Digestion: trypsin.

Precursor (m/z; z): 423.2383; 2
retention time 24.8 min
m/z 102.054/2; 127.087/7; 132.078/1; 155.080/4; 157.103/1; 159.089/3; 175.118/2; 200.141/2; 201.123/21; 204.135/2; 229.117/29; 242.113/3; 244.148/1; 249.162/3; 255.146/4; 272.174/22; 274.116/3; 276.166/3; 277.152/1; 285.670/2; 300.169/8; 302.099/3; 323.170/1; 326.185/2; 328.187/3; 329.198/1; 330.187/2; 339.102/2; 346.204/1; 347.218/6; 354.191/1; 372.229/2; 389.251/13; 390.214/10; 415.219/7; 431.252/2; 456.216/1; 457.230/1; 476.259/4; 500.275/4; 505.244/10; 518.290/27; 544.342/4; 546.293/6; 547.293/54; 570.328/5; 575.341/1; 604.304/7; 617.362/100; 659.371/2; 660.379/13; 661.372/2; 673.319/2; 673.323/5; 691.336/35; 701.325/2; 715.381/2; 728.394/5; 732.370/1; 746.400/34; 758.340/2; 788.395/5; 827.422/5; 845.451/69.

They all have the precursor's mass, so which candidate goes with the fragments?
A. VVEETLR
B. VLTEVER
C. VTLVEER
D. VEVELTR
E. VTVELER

It is D, VEVELTR.

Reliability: 99%
Explained peaks: {"102.054": "imm. E", "175.118": "y1", "201.123": "a2", "229.117": "b2", "276.166": "y2", "328.187": "b3", "372.229": "y3-NH3", "389.251": "y3", "457.230": "b4", "500.275": "y4-H2O", "518.290": "y4", "617.362": "y5", "728.394": "y6-H2O", "746.400": "y6"}